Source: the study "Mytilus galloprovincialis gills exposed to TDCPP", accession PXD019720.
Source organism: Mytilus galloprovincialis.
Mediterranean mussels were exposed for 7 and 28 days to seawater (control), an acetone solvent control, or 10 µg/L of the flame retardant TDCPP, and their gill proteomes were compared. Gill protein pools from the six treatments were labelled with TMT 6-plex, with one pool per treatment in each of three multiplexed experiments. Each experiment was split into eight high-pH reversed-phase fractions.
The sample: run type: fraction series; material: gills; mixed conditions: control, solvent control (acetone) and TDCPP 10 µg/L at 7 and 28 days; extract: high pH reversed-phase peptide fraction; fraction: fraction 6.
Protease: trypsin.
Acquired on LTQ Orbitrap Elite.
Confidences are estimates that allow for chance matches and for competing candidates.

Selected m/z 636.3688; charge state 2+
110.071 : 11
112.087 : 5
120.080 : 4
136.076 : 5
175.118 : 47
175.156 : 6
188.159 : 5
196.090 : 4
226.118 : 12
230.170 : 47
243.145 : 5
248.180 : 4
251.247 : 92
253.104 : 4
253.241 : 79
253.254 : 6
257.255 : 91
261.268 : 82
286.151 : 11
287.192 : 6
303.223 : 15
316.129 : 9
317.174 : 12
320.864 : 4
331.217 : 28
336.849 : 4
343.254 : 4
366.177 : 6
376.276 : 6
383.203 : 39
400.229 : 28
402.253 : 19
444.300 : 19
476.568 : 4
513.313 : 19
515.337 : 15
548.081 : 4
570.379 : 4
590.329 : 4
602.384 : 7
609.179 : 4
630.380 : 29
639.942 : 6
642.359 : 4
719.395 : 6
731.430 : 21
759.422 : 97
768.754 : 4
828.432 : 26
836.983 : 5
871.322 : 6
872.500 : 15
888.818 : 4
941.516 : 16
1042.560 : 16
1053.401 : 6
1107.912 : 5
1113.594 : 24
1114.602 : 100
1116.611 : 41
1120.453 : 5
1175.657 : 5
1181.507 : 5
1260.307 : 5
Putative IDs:
  (+229.16)-TIWEIPQR	0.99
Modifications: a TMT 6/10/11-plex tag on the N-terminus
Formula: C56[13C]4H95N14[15N]O15
Mass error: -0.5 ppm
Backbone bonds with an ion: 6 of 7
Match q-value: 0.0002
Peak identities:
- 175.118: y1 +R
- 400.229: y3 +PQ
- 513.313: y4 +I
- 642.359: y5 +E
- 828.432: y6 +W
- 941.516: y7 +I
- 331.217: b1 +(+229.16)-T
- 444.300: b2 +I
- 630.380: b3 +W
- 759.422: b4 +E
- 872.500: b5 +I
- 286.151: y2-NH3
- 383.203: y3-NH3
- 303.223: a1
- 602.384: a3
- 731.430: a4
- 112.087: immonium R-NH3
- 230.170: cleaved tag